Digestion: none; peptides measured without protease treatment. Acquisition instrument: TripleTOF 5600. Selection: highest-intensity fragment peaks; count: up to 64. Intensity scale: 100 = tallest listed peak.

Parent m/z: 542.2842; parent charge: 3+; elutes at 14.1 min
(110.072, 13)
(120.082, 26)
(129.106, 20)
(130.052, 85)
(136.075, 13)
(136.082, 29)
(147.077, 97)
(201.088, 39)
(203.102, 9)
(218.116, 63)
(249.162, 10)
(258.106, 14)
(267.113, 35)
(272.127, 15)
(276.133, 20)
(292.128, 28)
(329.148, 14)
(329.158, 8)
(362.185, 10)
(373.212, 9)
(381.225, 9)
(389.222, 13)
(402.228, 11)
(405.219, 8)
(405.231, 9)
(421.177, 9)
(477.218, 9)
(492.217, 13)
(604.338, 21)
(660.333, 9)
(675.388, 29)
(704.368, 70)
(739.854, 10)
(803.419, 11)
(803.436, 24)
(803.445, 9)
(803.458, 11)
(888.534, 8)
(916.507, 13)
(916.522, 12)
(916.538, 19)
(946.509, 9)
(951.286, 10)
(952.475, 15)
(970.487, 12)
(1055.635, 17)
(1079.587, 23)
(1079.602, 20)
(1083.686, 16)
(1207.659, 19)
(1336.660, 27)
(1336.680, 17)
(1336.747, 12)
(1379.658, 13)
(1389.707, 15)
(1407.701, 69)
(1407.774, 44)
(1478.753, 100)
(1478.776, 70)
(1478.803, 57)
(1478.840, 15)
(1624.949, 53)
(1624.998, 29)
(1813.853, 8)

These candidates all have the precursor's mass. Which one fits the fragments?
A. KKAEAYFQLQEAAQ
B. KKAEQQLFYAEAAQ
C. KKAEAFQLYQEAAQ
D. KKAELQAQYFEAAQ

C. Matches among the b and y ions: 9 for A, 8 for B, 13 for C and 8 for D.

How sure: very high
Ions assigned: imm. F = 120.082, y1-NH3 = 130.052, imm. Y = 136.075, y1 = 147.077, y2-NH3 = 201.088, y2 = 218.116, y3-NH3 = 272.127, FQ internal = 276.133, YQ internal = 292.128, QEA internal = 329.148, FQL internal = 389.222, b7 2+ = 402.228, b10 2+ = 604.338, b11-NH3 2+ = 660.333, b6 = 675.388, b12 2+ = 704.368, y13-H2O 2+ = 739.854, b7 = 803.445, a8 = 888.534, b8 = 916.522, b9 = 1079.587, b10 = 1207.659, b11 = 1336.680, b12-H2O = 1389.707, b12 = 1407.701, b13 = 1478.753